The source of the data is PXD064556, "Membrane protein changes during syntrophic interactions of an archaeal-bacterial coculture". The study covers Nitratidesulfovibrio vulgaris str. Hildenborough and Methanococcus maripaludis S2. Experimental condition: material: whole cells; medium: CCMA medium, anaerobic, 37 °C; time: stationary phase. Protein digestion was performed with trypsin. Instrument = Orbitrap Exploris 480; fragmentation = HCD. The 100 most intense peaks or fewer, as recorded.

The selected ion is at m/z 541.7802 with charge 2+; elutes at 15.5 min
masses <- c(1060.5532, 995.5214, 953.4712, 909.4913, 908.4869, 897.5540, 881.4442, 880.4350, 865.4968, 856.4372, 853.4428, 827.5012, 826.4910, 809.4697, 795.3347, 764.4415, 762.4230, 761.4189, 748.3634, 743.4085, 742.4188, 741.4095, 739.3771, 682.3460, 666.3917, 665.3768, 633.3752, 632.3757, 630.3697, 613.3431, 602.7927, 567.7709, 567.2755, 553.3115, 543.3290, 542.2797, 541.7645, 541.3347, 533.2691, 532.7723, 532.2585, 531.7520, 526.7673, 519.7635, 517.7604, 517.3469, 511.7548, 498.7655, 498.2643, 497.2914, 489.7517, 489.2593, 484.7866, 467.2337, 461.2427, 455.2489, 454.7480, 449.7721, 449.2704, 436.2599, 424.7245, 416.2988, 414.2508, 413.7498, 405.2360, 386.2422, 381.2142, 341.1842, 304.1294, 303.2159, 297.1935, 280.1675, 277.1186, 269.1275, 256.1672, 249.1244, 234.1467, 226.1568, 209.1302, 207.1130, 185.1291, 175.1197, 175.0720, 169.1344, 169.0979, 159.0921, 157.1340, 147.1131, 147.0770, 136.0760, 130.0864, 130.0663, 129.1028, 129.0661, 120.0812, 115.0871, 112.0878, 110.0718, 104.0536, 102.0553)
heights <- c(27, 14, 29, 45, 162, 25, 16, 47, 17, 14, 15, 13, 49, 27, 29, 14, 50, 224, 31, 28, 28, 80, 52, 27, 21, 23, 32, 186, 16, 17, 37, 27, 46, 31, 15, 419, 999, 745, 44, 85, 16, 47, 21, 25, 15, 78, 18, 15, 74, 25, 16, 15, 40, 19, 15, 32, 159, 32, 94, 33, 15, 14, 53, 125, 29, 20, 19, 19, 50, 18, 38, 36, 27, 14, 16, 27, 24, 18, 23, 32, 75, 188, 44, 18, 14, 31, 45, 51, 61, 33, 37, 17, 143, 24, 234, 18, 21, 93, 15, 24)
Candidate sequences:
#1 SSFEDTLKR: 99%
Chemical formula: C46H75N13O17
Share of listed intensity explained: 31%
Bonds covered: 8 of 8
Taxon: Nitratidesulfovibrio vulgaris
Observed mass: 1081.546 Da
Residues the ladder does not order: none
Labelled peaks: 120.0812 (imm. F); 761.4189 (y6); 175.1197 (y1); 632.3757 (y5); 908.4869 (y7); 454.7480 (y7^2); 532.7723 (prec-H2O^2); 517.3469 (y4); 498.2643 (y8^2); 147.0770 (a2); 304.1294 (b3-H2O); 762.4230 (y6+i); 909.4913 (y7+i); 533.2691 (prec-H2O^2+i); 175.0720 (b2); 633.3752 (y5+i); 455.2489 (y7^2+i); 743.4085 (y6-H2O); 277.1186 (int(FE)); 249.1244 (int(FE-CO)); 102.0553 (imm. E); 112.0878 (imm. R-NH3); 381.2142 (y6^2); 303.2159 (y2); 489.7517 (y8-NH3^2); 498.7655 (y8^2+i); 489.2593 (y8-H2O^2); 416.2988 (y3); 995.5214 (y8)